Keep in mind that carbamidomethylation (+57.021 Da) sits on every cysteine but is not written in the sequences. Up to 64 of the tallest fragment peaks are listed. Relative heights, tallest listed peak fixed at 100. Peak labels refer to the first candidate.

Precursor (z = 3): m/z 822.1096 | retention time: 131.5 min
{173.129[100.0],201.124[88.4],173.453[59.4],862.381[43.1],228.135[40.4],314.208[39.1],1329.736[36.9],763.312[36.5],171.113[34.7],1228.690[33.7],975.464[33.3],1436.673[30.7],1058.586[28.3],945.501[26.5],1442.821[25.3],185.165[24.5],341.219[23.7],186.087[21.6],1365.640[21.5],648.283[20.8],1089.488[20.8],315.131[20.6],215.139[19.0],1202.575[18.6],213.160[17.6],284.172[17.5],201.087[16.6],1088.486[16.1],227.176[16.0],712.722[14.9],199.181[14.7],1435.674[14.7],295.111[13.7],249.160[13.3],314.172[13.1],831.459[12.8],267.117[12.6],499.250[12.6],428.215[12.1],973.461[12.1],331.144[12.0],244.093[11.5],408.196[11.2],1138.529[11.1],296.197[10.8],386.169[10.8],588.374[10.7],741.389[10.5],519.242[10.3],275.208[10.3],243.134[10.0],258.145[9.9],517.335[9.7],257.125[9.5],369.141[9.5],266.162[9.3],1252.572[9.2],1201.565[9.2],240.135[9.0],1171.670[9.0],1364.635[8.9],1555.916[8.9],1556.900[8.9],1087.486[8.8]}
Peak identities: b2 171.11 | b3 228.14 | y2 275.21 | int AEI 314.17 | int NEA 315.13 | int LLN 341.22 | int YMI 408.20 | y4 517.34 | y5 588.37 | y7 831.46 | y8 945.50 | y9 1058.59 | y10 1171.67 | y11 1228.69 | y12 1329.74 | y13 1442.82 | y14 1555.92
Sequence: VAGNSSVYMILTGLLNNEAEIKK [high]
Molecular formula: C108H182N28O35S | Mass error: +1.1 ppm | Bonds covered: 13 of 22 | Source protein: Valine--tRNA ligase (valS, Q8RHK3) | Location: 806-828

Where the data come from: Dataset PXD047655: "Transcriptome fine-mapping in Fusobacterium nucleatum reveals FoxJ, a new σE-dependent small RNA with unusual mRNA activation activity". Sample source (organism): Fusobacterium nucleatum subsp. nucleatum ATCC 23726. The sample: strain: ATCC 23726; material: cells; genome: NZ_CP028109.1. The peptides come from proteins digested with trypsin. Measured on Orbitrap Fusion (HCD).